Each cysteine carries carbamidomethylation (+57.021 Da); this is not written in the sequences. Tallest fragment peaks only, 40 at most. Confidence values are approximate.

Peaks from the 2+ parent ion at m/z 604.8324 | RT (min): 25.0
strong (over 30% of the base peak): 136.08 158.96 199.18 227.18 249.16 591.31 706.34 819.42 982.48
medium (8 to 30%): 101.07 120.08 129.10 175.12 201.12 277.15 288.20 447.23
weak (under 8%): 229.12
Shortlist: {"ILYLDSSELR": "99%"}
Molecular formula: C54H89N13O18
Theoretical neutral mass: 1207.6449 Da
Matched intensity: 84%
Backbone bonds with an ion: 6 of 9
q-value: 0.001
Protein: Extended synaptotagmin-1 (ESYT1, A0A9L0S221)
Organism: Equus caballus
Precursor neutral mass: 1207.650 Da
Order not fixed by the main ion series: S6-E8
Explained peaks: 175.12 y1 | 288.20 y2 | 591.31 y5 | 706.34 y6 | 819.42 y7 | 982.48 y8 | 227.18 b2 | 199.18 a2 | 201.12 int LD-CO | 229.12 int LD | 249.16 int LY-CO | 277.15 int LY | 136.08 imm Y

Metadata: Sample organism: Equus caballus. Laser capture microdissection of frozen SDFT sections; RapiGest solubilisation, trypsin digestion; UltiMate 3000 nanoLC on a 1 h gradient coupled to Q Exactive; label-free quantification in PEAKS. The sample: material: superficial digital flexor tendon interfascicular matrix; time: foetus (6-9 months gestation). Digestion enzyme: trypsin. The measurements were made on Q Exactive.